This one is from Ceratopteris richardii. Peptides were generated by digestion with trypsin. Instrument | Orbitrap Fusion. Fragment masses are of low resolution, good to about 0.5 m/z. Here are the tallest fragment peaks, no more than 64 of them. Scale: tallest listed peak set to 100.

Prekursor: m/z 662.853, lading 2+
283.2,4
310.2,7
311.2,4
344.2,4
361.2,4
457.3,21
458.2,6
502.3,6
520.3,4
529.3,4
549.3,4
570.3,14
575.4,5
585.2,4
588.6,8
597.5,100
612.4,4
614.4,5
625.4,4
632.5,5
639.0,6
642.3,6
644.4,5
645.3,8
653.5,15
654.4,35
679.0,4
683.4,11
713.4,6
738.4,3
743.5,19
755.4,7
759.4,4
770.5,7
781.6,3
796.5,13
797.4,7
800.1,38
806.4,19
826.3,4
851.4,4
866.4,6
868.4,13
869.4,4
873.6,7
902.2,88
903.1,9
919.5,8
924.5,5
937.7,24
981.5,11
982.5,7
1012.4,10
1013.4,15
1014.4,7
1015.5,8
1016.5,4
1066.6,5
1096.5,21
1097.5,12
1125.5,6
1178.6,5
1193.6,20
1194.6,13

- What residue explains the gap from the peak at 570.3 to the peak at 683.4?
  Gap 113.1: leucine or isoleucine (L/I), residue mass 113.1.

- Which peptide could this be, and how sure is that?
  MPDGQLLIFYK, 99%

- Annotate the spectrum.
  310.2 -> y2+ | 344.2 -> b3+ | 457.3 -> y3+ | 458.2 -> y3+ M+1 | 529.3 -> b5+ | 570.3 -> y4+ | 597.5 -> y10++ | 642.3 -> b6+ | 683.4 -> y5+ | 738.4 -> b7-NH3+ | 755.4 -> b7+ | 796.5 -> y6+ | 797.4 -> y6+ M+1 | 851.4 -> b8-NH3+ | 868.4 -> b8+ | 869.4 -> b8+ M+1 | 924.5 -> y7+ | 981.5 -> y8+ | 982.5 -> y8+ M+1 | 1015.5 -> b9+ | 1016.5 -> b9+ M+1 | 1096.5 -> y9+ | 1097.5 -> y9+ M+1 | 1178.6 -> b10+ | 1193.6 -> y10+ | 1194.6 -> y10+ M+1

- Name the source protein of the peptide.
  Sialidase domain-containing protein (KP509_21G040800, A0A8T2S9J5), residues 228 to 238.

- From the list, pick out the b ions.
  b3, b5, b6, b7, b8, b9 and b10.